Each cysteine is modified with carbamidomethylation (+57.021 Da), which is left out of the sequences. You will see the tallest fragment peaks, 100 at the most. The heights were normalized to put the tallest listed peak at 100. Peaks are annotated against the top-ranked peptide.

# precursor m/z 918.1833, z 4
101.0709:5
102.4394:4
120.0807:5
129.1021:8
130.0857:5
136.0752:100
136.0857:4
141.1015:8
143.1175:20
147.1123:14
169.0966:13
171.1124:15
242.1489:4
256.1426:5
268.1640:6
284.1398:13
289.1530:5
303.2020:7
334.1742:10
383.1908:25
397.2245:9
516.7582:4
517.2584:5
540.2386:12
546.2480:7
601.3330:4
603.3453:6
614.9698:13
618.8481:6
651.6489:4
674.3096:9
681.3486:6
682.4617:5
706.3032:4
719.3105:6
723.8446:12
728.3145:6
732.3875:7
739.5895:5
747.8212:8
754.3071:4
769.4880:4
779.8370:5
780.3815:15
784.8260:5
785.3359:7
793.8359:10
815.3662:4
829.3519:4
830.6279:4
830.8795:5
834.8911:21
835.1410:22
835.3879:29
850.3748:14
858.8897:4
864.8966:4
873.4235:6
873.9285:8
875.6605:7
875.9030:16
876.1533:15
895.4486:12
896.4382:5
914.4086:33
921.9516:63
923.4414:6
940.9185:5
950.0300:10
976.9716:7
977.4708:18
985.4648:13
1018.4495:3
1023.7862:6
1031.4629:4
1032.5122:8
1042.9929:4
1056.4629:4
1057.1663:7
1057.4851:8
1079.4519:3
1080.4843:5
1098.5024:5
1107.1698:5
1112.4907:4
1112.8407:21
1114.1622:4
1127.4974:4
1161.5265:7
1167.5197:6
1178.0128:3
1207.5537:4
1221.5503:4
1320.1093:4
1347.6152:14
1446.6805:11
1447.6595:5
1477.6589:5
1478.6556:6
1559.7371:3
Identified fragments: 101.07 Imm-Q, 129.10 y1-18, 130.09 y1-17, 136.08 Imm-Y, 141.10 int. PA-28, 143.12 a2, 147.11 y1, 169.10 int. PA, 171.11 b2, 242.15 int. LQ, 256.14 int. PW-28, 268.16 int. PAV, 284.14 int. PW, 303.20 y3, 334.17 b3, 383.19 int. PAVD, 397.22 int. PWI, 516.76 y9^2+, 601.33 b6, 603.35 y6, 614.97 y16^3+, 674.31 y12^2+, 723.84 y13^2+, 732.39 y7, 780.38 y14^2+, 834.89 y30^4+, 835.14 y30^4+ 13C, 835.39 y30^4+ 13C2, 873.42 y15^2+, 873.93 y15^2+ 13C, 895.45 y8, 921.95 y16^2+, 976.97 y17-18^2+, 977.47 y17-17^2+, 985.46 y26^3+, 1023.79 y27^3+, 1032.51 y9, 1080.48 y29^3+, 1112.84 y30^3+, 1347.62 y12, 1446.68 y13, 1477.66 y26^2+
Ranked matches:
1. GIYPAVDPLDSTSTMLQPWIVGEEHYETAQGVK with a calcium ion in place of two protons (+37.947 Da); the site is not settled	0.90
Protein: ATP synthase subunit beta, chloroplastic (atpB, P06284) | Location: 358-390 | Organism: Marchantia polymorpha | Measured neutral mass: 3668.704 Da

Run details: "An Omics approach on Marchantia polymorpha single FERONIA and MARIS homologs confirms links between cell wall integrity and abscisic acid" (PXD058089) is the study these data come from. The sample material stems from Marchantia polymorpha. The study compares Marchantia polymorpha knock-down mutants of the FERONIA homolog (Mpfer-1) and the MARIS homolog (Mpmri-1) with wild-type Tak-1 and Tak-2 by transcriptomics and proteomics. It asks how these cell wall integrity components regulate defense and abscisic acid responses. The digestion used trypsin. Peptides were fragmented with HCD and the spectra were recorded on Q Exactive Plus.